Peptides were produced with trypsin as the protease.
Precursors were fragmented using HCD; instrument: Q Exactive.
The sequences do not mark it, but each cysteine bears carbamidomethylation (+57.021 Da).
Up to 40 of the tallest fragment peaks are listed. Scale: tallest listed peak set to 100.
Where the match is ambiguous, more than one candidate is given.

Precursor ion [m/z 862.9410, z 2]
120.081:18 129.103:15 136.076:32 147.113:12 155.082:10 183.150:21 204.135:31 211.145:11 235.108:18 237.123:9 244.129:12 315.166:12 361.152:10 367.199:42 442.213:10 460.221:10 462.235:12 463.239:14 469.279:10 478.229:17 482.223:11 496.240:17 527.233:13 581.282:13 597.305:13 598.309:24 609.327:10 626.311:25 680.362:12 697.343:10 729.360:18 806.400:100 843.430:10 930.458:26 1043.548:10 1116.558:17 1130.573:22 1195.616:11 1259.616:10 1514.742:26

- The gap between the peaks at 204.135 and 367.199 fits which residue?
  Gap: 163.064 | Match: tyrosine (Y) | Residue mass: 163.063

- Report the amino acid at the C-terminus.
  It is lysine (K).

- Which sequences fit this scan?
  {"LPGPTESISYALEYGK": "99%"}

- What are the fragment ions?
  147.113 y1 | 204.135 y2 | 367.199 y3 | 496.240 y4 | 609.327 y5 | 680.362 y6 | 843.430 y7 | 930.458 y8 | 1043.548 y9 | 1130.573 y10 | 1259.616 y11 | 729.360 y13^2+ | 1514.742 y14 | 806.400 y15^2+ | 211.145 b2 | 1116.558 b11 | 129.103 y1-H2O | 478.229 y4-H2O | 183.150 a2 | 155.082 internal PG | 235.108 internal YA | 482.223 internal PGPTE | 136.076 immonium Y

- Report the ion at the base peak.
  Peak at m/z 806.400, assigned y15^2+: the last 15 residues (PGPTESISYALEYGK), charge 2+.

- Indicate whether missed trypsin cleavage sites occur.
  There are none.